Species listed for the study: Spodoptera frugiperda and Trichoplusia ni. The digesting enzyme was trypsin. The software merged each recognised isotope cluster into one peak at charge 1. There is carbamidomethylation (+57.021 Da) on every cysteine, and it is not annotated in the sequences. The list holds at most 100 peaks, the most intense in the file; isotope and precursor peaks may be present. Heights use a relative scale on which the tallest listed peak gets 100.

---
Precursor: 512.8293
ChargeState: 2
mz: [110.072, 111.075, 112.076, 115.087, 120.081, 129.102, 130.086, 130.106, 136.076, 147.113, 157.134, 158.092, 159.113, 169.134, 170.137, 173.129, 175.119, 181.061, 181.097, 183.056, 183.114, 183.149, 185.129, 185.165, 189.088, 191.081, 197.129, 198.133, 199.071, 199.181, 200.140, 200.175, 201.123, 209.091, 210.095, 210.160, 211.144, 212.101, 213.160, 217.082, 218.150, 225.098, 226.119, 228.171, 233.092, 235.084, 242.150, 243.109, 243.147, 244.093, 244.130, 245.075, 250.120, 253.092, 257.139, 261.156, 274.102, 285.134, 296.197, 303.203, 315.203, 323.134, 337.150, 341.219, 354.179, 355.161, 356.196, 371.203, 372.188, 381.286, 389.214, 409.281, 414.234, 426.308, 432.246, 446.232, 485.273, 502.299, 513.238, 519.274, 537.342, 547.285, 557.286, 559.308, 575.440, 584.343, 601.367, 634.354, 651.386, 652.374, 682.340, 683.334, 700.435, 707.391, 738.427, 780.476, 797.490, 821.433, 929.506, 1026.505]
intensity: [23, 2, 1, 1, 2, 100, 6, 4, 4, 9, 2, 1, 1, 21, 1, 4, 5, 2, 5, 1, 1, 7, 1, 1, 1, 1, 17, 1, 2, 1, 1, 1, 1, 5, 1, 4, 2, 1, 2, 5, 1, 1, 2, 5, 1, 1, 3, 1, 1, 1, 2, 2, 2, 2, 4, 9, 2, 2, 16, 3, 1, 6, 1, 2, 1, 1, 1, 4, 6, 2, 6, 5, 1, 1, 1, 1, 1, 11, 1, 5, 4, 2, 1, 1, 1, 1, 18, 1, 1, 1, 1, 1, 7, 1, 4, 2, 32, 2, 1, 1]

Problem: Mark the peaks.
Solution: 147.113 is y1 +K, 261.156 is y2 +N, 389.214 is y3 +Q, 502.299 is y4 +L, 601.367 is y5 +V, 700.435 is y6 +V, 797.490 is y7 +P, 228.171 is b2 +KV, 129.102 is y1-H2O, 130.086 is y1-NH3, 243.147 is y2-H2O, 244.130 is y2-NH3, 371.203 is y3-H2O, 372.188 is y3-NH3, 485.273 is y4-NH3, 584.343 is y5-NH3, 210.160 is b2-H2O, 211.144 is b2-NH3, 200.175 is a2, 296.197 is int. VPV, 341.219 is int. VLQ, 356.196 is int. LQN, 409.281 is int. PVVL, 537.342 is int. PVVLQ, 651.386 is int. PVVLQN, 130.106 is y1-H2O iso1

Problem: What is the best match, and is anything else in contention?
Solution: KVPVVLQNK
Estimated probability: 0.99
Runners-up: none

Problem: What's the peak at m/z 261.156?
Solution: m/z 261.156: y2, the last 2 residues (NK), charge 1+.

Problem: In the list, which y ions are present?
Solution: y1, y2, y3, y4, y5, y6 and y7.

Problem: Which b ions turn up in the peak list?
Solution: b2.

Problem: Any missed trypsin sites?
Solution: 1 left uncut: after K1.